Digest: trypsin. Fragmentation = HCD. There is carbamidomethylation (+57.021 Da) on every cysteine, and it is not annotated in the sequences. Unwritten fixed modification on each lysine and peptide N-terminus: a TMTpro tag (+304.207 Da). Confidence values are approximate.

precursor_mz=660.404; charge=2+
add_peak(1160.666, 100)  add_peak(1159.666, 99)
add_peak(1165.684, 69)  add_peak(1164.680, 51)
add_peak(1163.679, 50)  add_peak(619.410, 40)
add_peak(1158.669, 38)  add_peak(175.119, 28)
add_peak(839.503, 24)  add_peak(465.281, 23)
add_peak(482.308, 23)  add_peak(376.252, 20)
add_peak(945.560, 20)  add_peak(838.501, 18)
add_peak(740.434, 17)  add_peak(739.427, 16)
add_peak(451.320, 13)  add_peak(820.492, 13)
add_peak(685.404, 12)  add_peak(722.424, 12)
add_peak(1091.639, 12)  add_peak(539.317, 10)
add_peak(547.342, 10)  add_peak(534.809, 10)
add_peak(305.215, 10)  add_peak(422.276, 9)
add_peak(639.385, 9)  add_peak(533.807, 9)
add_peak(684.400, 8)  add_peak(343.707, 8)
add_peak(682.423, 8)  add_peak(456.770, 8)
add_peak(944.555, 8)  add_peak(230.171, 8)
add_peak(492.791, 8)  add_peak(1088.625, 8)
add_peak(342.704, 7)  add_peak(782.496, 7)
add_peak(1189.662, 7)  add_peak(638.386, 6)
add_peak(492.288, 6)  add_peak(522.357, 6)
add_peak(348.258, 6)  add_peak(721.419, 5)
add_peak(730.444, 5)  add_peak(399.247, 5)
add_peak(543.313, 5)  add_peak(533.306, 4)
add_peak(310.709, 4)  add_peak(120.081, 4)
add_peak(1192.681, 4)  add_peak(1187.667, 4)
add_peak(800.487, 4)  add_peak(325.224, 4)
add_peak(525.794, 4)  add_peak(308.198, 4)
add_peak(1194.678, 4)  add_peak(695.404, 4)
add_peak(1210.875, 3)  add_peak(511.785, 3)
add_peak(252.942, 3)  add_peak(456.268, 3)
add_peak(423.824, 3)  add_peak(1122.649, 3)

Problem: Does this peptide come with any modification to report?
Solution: Negative.

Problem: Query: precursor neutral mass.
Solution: 1318.793 Da = 2 × (m/z − 1.00728).

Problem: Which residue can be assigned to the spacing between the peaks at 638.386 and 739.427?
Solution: The interval measures 101.041 and matches threonine (T), residue mass 101.048.

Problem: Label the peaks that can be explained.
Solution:
175.119 → y1
482.308 → y4
682.423 → y6
944.555 → y8
376.252 → b1
539.317 → b2
638.386 → b3
739.427 → b4
838.501 → b5
465.281 → y4-17
721.419 → b4-18
820.492 → b5-18
348.258 → a1
305.215 → whole tag

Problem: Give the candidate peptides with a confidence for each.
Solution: AYVTVPPLR
Match probability: 0.99

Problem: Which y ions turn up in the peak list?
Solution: y1, y4, y6 and y8.

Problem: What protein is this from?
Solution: Dihydropyrimidinase-related protein 5 (Dpysl5, Q9EQF6), residues 293 to 301.

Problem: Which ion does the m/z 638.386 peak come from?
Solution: Identity of m/z 638.386: b3 - the first 3 residues (AYV), charge 1+.

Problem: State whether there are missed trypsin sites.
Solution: No site was missed.